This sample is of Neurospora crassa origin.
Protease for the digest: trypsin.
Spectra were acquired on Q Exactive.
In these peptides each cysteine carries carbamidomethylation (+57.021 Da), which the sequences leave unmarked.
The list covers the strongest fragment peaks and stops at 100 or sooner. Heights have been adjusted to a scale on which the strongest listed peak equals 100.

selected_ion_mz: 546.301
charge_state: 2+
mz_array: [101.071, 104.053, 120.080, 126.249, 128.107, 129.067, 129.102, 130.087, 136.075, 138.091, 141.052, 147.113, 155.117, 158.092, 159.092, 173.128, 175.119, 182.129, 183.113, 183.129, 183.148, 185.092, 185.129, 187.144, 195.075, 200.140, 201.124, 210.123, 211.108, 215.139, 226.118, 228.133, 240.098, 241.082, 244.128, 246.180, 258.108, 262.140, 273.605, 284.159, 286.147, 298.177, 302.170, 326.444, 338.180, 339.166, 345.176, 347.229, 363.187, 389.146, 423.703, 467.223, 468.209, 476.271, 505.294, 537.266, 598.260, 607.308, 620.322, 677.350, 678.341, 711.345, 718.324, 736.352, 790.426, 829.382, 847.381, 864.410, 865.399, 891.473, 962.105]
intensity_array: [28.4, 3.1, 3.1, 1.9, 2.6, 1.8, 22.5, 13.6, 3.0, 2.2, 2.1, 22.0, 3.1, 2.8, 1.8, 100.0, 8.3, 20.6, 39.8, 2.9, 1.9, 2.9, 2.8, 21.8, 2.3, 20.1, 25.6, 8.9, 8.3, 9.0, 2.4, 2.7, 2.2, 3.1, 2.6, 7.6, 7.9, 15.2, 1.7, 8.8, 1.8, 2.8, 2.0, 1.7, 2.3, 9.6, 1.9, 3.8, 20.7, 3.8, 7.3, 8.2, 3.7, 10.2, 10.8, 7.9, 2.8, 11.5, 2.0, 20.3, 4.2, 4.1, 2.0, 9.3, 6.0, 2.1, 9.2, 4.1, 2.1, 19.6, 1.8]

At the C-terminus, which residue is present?
That is lysine (K).

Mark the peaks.
147.113 (y1) | 246.180 (y2) | 347.229 (y3) | 505.294 (y5) | 620.322 (y6) | 677.350 (y7) | 790.426 (y8) | 891.473 (y9) | 201.124 (b2) | 302.170 (b3) | 129.102 (y1-H2O) | 130.087 (y1-NH3) | 183.113 (b2-H2O) | 284.159 (b3-H2O) | 173.128 (a2) | 187.144 (internal TL-CO) | 215.139 (internal TL)

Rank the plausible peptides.
TVTLGDGTTVK
Estimated confidence: near certain

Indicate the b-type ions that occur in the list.
b2 and b3.

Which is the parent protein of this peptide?
UDP-galactopyranose mutase (NCU01824, Q1K582), residues 249 to 259.